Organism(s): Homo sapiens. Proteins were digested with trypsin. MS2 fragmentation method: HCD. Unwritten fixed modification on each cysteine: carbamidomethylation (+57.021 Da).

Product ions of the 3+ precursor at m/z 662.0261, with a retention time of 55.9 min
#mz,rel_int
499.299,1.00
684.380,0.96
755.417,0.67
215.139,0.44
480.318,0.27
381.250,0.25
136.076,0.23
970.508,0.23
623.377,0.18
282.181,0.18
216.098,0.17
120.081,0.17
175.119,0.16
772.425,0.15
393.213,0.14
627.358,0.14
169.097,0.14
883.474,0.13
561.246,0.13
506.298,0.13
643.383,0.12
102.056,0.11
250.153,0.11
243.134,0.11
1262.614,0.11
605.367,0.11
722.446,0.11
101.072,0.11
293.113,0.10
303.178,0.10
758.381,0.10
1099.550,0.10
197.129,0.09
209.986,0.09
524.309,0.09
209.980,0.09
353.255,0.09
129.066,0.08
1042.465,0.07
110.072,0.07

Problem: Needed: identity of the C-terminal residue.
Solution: Residue: arginine (R).

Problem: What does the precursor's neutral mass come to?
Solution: It comes to 1983.056 Da, via (m/z − 1.00728) × 3.

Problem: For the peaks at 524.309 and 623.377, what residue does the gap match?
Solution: The observed gap, 99.068, agrees with the residue mass of valine (V), 99.068.

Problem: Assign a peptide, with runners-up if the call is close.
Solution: {"ELPALVVYESQAGQPVQR": 0.99}

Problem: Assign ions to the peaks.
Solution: imm(Q) = 101.07; a1+ = 102.06; internal AG = 129.07; imm(Y) = 136.08; internal PA = 169.10; y1+ = 175.12; internal PV = 197.13; a2+ = 215.14; internal SQ = 216.10; b2+ = 243.13; y4++ = 250.15; internal LPA = 282.18; internal YE = 293.11; y2+ = 303.18; internal PALV = 381.25; b4-H2O+ = 393.21; internal PALVV = 480.32; y4+ = 499.30; b5-H2O+ = 506.30; b5+ = 524.31; b6-H2O+ = 605.37; b6+ = 623.38; y5+ = 627.36; internal PALVVY = 643.38; y6+ = 684.38; b7+ = 722.45; y7+ = 755.42; y8+ = 883.47; y9+ = 970.51; y10+ = 1099.55; y11+ = 1262.61

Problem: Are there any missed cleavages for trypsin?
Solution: The peptide contains none.